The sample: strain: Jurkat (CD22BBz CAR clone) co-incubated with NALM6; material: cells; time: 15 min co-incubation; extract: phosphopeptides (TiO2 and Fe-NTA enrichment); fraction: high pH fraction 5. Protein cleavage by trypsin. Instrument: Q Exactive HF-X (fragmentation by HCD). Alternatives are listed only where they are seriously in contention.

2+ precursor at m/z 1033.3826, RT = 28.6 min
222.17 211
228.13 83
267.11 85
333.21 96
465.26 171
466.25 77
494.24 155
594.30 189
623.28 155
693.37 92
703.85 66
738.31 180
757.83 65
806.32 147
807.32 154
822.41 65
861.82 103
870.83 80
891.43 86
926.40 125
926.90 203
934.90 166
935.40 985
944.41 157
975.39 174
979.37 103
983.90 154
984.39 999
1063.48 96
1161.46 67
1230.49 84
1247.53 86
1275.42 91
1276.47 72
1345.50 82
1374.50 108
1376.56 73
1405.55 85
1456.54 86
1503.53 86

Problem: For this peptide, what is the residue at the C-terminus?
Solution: K (lysine).

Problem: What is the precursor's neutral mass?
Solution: Taking the proton mass 1.00728 off the m/z and then multiplying by 2 gives 2064.751 Da.

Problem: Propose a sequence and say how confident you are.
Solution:
- VQEHEDS(+79.97)GDS(+79.97)EVENEAK(+4.03) (0.99)

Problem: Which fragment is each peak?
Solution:
222.17 y2
228.13 b2
267.11 internal EH
333.21 y3-H2O
465.26 y4
494.24 b4
594.30 y5
623.28 b5
693.37 y6
738.31 b6
806.32 y14-H3PO4++
807.32 b7-H3PO4
822.41 y7
870.83 y15-H3PO4++
891.43 y8-H3PO4
979.37 b9-H3PO4
984.39 prec-H3PO4++
1063.48 y10-H3PO4
1161.46 y10
1230.49 y11-H3PO4
1275.42 b11-H3PO4
1345.50 y12-H3PO4
1374.50 b12-H3PO4
1503.53 b13-H3PO4

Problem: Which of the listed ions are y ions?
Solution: y2, y4, y5, y6, y7 and y10.

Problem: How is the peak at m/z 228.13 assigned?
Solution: The ion observed at m/z 228.13 is b2. It represents the first 2 residues (VQ), charge 1+.